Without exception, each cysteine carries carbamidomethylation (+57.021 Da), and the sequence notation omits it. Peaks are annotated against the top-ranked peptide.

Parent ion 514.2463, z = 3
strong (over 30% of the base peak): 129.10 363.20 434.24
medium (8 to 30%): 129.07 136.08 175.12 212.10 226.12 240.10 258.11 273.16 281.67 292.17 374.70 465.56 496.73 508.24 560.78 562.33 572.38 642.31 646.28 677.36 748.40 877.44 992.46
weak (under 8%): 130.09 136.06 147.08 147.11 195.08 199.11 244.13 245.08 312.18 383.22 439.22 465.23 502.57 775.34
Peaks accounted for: 175.12: y1+ +R, 363.20: y3+ +ST, 434.24: y4+ +A, 562.33: y5+ +K, 281.67: y5++, 677.36: y6+ +D, 748.40: y7+ +A, 374.70: y7++, 877.44: y8+ +Q[Deamidated], 439.22: y8++, 992.46: y9+ +D, 496.73: y9++, 560.78: y10++ +K, 642.31: y11++ +Y, 258.11: b2+ +EQ, 273.16: y5-NH3++, 240.10: b2-H2O+, 646.28: b5-H2O+, 508.24: precursor-H2O+++, 244.13: internal KD, 245.08: internal DQ[Deamidated], 292.17: internal YK, 136.08: Y immonium
Peptide call: EQYKDQ[Deamidated]ADKASTR
Posterior probability: 0.99
Close rivals: none
Mods: deamidation on Q6 | Elemental formula: C63H101N19O26 | Monoisotopic mass: 1539.7165 Da | Mass error: +0.4 ppm | Residues the ladder does not order: E1-Q2, S11-T12

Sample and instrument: The sample originates from Homo sapiens. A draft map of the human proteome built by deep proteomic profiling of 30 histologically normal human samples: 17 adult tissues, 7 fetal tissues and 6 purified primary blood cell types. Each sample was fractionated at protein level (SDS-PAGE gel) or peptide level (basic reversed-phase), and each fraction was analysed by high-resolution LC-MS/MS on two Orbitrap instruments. The sample: clinical group: histologically normal; time: fetal; material: gut; extract: basic reversed-phase peptide fractionation; method: basic reversed-phase fractionation, LTQ Orbitrap Elite; fraction: 02. Fragmentation technique: HCD.